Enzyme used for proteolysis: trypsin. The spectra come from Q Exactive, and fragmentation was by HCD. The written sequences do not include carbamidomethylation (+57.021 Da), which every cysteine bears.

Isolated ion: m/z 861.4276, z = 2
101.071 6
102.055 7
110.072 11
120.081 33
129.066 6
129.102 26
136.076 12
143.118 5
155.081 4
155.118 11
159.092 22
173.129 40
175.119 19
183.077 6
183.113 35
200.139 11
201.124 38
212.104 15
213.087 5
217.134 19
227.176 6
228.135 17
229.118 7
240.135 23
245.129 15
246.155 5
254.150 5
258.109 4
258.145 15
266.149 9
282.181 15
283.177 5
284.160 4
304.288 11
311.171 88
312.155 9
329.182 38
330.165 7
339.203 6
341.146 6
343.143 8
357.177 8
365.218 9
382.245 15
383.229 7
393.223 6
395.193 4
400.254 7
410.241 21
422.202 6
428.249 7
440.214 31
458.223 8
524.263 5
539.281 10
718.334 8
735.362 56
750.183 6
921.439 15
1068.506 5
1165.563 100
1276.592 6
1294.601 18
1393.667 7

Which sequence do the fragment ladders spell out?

At charge 2+, a precursor m/z of 861.4276 gives a neutral mass of 1720.841 Da.

y series (read from the C-terminus; start 19.018, water plus a proton):
y1 175.119: +156.101 = R
y2 246.155: +71.036 = A
y3 393.223: +147.068 = F
y4 524.263: +131.040 = M
y6 735.362: +211.099 = a gap that may be N + P (this step gives no order)
y7 921.439: +186.077 = W
y8 1068.506: +147.067 = F
y9 1165.563: +97.057 = P
y10 1294.601: +129.038 = E
y11 1393.667: +99.066 = V
Between the last y ion and the whole peptide (MH+): 328.18 = residues not identified by this step

b-ion ladder, read starting at the N-terminus, from a single proton (1.007):
b(n) 129.066: +128.059 = a gap that may be Q, or A + G (this step gives no order)
b(n) 228.135: +99.069 = V
b(n) 329.182: +101.047 = T
b(n) 428.249: +99.067 = V

So far the sequence reads <128.059>VTVEPFW<211.099>MFAR, with masses in place of the unread parts.

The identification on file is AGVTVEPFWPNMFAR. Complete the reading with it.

- AG: calculated 128.059, observed 128.059
- PN: calculated 211.096, observed 211.099
Total: 1720.840 Da calculated, 1720.841 Da from the precursor.

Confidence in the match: 99%
Peaks accounted for: 101.071 a2 | 102.055 Imm-E | 120.081 Imm-F | 129.066 b2 | 159.092 Imm-W | 173.129 internal VT-28 | 175.119 y1 | 183.113 internal VT-18 | 200.139 a3 | 201.124 internal VT | 212.104 internal PN | 217.134 internal PF-28 | 228.135 b3 | 229.118 internal VE | 240.135 internal GVT-18 | 245.129 internal PF | 246.155 y2 | 258.145 internal GVT | 311.171 b4-18 | 312.155 internal TVE-18 | 329.182 b4 | 330.165 internal TVE | 343.143 internal PNM | 393.223 y3 | 400.254 a5 | 410.241 b5-18 | 428.249 b5 | 524.263 y4 | 539.281 b6-18 | 718.334 y6-17 | 735.362 y6 | 921.439 y7 | 1068.506 y8 | 1165.563 y9 | 1276.592 y10-18 | 1294.601 y10 | 1393.667 y11